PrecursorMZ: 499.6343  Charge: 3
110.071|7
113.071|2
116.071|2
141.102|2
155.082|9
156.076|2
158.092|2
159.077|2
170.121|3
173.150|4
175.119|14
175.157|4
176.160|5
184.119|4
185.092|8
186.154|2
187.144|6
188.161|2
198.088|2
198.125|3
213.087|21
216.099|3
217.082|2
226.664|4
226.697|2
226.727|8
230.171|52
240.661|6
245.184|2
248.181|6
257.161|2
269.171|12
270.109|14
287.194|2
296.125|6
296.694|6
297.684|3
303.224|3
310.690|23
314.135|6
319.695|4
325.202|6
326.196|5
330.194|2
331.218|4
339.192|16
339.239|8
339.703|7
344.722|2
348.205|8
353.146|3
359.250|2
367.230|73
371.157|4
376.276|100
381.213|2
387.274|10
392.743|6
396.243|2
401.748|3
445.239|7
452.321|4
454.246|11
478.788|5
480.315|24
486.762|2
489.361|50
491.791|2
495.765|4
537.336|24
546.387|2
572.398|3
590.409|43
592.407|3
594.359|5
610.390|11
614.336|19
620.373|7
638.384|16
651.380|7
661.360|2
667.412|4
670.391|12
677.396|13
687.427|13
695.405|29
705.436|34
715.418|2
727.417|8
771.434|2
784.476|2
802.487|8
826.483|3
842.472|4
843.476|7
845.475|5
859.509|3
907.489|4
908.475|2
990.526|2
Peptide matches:
1) (tmt)-HLGTGPDTLK(tmt) (90%)
PTMs: a TMT 6/10/11-plex tag on the N-terminus and a TMT 6/10/11-plex tag on K10 | Formula: C61[13C]8H115N15[15N]2O19 | Monoisotopic mass: 1495.8764 Da | Error: +3.1 ppm | Cleavages seen: 9 of 9 | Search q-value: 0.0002 | Residues whose order the peaks leave open: none
Peak identities: imm. H (110.071); int GP (155.082); int GT (159.077); b1^2 (184.119); int PD-28 (185.092); int GTG-18 (198.088); int PD (213.087); int GTG (216.099); int DT (217.082); tag ion (230.171); b2^2 (240.661); y2^2 (245.184); b3^2 (269.171); int GPD (270.109); y3-17^2 (287.194); int PDT-18 (296.125); b4-18^2 (310.690); int PDT (314.135); b4^2 (319.695); a1 (339.239); b5^2 (348.205); y1-17 (359.250); b1 (367.230); int TGPD (371.157); y1 (376.276); y5-18^2 (392.743); y5^2 (401.748); b7-18^2 (445.239); a2 (452.321); b7^2 (454.246); b2 (480.315); y2 (489.361); b8-18^2 (495.765); b3 (537.336); y3-18 (572.398); y3 (590.409); a4 (610.390); b4-18 (620.373); b4 (638.384); a5 (667.412); b5-18 (677.396); y4-18 (687.427); b5 (695.405); y4 (705.436); y5-18 (784.476); y5 (802.487); y6 (859.509); b7 (907.489); b8-18 (990.526)

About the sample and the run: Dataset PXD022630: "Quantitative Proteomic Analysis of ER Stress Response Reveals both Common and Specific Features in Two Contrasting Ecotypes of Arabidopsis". Biological source: Arabidopsis thaliana. Whole 9-day-old seedlings treated 12 h with 5 µg/mL tunicamycin or untreated; urea lysis, TCA precipitation, trypsin digestion, TMT labelling, high-pH reverse-phase fractionation, nanoLC-MS/MS on Q Exactive Plus. Recorded for this sample: material: whole seedlings. Enzyme: trypsin. The fragmentation method was HCD.